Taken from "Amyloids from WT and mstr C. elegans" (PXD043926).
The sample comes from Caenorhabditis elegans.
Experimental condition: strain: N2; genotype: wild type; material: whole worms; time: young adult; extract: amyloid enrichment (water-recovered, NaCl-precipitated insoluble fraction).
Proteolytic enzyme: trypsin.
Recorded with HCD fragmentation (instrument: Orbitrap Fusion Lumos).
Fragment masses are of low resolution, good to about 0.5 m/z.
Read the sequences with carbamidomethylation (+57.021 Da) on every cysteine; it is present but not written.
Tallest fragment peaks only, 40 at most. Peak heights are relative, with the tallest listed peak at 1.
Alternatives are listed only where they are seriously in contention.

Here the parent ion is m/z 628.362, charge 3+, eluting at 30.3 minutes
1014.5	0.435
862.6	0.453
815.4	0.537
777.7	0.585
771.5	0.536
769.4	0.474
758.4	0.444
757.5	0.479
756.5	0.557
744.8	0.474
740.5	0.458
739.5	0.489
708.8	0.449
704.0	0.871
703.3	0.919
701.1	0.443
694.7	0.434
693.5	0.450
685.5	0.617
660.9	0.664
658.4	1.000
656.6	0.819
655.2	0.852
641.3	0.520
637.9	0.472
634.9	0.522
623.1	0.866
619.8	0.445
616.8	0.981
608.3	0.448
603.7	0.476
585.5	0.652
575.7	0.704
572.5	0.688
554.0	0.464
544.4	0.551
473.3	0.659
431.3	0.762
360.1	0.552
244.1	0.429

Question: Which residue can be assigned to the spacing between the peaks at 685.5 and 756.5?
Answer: Gap 71.0: alanine (A), residue mass 71.0.

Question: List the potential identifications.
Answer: (ac)-SSLNKLAIDQLNLAGKR
How sure: secure, 99%

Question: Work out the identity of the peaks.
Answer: 658.4 = y6; 656.6 = y12++; 431.3 = y4; 685.5 = b6; 777.7 = y14++; 756.5 = b7; 544.4 = y5; 771.5 = y7

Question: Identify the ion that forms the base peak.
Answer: Ion y6 is the peak at m/z 658.4: the last 6 residues (NLAGKR), charge 1+.

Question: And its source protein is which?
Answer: Probable phosphoglycerate kinase (pgk-1, P91427), residues 2 to 18.

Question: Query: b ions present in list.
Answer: b6 and b7.

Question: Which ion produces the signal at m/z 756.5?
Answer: m/z 756.5 = b7; the first 7 residues (SSLNKLA), charge 1+.